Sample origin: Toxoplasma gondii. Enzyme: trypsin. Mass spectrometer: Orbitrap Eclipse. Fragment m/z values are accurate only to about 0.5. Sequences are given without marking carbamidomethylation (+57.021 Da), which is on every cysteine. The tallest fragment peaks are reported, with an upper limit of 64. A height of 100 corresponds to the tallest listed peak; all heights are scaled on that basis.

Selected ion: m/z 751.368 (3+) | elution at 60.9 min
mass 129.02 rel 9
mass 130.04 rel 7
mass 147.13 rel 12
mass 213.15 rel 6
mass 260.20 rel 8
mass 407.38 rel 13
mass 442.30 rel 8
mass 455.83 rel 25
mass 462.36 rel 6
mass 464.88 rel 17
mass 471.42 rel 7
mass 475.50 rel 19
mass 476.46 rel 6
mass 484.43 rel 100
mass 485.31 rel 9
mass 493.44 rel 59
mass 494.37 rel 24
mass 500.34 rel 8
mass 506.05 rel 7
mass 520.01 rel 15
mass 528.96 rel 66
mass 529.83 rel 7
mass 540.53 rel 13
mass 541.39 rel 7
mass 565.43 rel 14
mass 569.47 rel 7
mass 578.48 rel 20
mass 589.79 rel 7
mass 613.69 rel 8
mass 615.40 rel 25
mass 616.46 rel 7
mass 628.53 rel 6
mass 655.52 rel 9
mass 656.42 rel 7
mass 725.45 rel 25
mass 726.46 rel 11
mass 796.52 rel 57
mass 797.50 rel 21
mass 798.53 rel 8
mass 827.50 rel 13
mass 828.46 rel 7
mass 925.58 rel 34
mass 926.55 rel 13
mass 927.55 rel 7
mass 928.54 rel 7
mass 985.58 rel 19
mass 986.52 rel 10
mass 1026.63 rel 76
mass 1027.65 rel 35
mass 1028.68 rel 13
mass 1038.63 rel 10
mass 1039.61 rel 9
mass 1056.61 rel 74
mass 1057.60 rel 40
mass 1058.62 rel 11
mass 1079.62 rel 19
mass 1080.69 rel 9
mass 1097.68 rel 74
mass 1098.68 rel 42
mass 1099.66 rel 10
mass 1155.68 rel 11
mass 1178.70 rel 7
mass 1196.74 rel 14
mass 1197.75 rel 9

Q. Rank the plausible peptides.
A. NGTKVDPDTGAVATEACASFLK (confidence 99%)

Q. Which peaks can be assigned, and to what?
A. y1 at 147.13; y2 at 260.20; y3 at 407.38; b9^2 at 464.88; b10^2 at 493.44; y4 at 494.37; b5 at 500.34; b11-H2O^2 at 520.01; b11^2 at 528.96; y5 at 565.43; b12-H2O^2 at 569.47; b12^2 at 578.48; b6 at 615.40; b6 M+1 at 616.46; b14-H2O^2 at 655.52; y6 at 725.45; y6 M+1 at 726.46; y7 at 796.52; y7 M+1 at 797.50; b8 at 827.50; b8 M+1 at 828.46; y8 at 925.58; b9 at 928.54; b10 at 985.58; b10 M+1 at 986.52; y9 at 1026.63; y9 M+1 at 1027.65; b11-H2O at 1038.63; b11 at 1056.61; b11 M+1 at 1057.60; y10-H2O at 1079.62; y10-H2O M+1 at 1080.69; y10 at 1097.68; y10 M+1 at 1098.68; b12 at 1155.68; y11-H2O at 1178.70; y11 at 1196.74; y11 M+1 at 1197.75

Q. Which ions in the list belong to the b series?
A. b5, b6, b8, b9, b10, b11 and b12.

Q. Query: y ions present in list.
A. y1, y2, y3, y4, y5, y6, y7, y8, y9, y10 and y11.

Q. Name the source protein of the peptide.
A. Uncharacterized protein (TGME49_206480, A0A125YZ97), residues 179 to 200.